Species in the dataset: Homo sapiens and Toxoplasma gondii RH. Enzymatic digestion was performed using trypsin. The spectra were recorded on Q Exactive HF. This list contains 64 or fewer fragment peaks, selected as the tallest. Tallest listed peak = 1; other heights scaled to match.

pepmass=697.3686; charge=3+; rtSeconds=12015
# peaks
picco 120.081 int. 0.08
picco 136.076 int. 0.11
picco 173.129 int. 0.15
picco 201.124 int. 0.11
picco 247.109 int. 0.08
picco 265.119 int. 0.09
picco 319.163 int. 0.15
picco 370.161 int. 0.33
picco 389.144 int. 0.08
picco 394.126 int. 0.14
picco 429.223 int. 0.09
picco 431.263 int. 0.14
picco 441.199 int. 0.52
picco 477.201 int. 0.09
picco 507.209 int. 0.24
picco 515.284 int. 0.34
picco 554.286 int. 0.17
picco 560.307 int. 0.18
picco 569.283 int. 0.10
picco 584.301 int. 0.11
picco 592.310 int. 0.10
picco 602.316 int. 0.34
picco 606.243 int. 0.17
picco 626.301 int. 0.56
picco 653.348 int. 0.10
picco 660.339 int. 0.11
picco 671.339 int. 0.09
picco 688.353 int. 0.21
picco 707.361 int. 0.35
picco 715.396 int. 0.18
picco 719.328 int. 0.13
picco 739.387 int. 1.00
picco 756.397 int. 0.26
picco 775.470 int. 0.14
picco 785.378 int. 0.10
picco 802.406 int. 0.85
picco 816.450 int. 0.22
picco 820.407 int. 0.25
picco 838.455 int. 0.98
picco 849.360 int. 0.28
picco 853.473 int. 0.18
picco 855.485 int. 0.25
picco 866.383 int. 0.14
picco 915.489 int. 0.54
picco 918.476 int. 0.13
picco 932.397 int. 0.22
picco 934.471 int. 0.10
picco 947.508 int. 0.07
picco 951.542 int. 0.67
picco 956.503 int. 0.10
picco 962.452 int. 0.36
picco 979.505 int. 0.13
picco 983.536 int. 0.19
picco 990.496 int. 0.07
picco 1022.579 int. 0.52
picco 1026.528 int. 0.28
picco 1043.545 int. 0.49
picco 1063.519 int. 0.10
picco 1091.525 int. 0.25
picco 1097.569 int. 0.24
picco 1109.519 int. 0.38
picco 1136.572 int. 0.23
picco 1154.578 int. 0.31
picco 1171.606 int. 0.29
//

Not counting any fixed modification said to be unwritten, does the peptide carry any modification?
No, none.

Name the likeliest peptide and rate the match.
SLLDYDIVQQINQEGVQK [99%]

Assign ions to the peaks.
431.26 is y4, 560.31 is y5, 688.35 is y6, 802.41 is y7, 915.49 is y8, 1043.55 is y9, 1171.61 is y10, 201.12 is b2, 820.41 is b7, 671.34 is y6-NH3, 785.38 is y7-NH3, 1026.53 is y9-NH3, 1154.58 is y10-NH3, 173.13 is a2, 394.13 is internal DYD, 507.21 is internal LDYD, 136.08 is imm. Y

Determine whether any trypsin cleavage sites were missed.
None present.

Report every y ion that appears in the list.
y4, y5, y6, y7, y8, y9 and y10.

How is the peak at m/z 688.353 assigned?
The peak at m/z 688.353 is y6: the last 6 residues (QEGVQK), charge 1+.